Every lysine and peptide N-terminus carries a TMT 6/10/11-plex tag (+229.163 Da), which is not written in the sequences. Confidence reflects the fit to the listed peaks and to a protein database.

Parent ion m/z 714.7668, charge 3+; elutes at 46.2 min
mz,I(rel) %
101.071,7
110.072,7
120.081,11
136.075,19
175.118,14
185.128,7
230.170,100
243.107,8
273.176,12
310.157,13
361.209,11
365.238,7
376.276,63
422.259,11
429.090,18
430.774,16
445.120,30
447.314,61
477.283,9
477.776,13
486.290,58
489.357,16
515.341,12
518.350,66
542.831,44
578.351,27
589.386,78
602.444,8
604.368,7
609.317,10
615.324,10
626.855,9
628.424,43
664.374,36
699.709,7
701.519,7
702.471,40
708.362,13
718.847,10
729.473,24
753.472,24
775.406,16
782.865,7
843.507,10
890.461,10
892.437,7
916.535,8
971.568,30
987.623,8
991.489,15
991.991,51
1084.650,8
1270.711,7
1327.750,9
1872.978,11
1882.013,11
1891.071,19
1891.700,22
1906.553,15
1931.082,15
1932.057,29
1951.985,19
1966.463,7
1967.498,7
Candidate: LTALTNQLADGLLAAAK
Match confidence: 0.90
Modified residues: only the fixed ones; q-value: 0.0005; Residues whose order the peaks leave open: L1-A3, A9-D10
What each peak is: 101.071: imm Q | 230.170: whole tag | 376.276: y1+ | 447.314: y2+ | 515.341: b3+ | 518.350: y3+ | 589.386: y4+ | 628.424: b4+ | 702.471: y5+ | 729.473: b5+ | 843.507: b6+ | 971.568: b7+ | 1084.650: b8+ | 1270.711: b10+ | 1327.750: b11+

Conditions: TMT-labelled peptides; LC-MS/MS with Top10 HCD, isolation window 2, stepped collision energy 45, 60 min gradient. The peptides come from proteins digested with trypsin. Frag. method: HCD.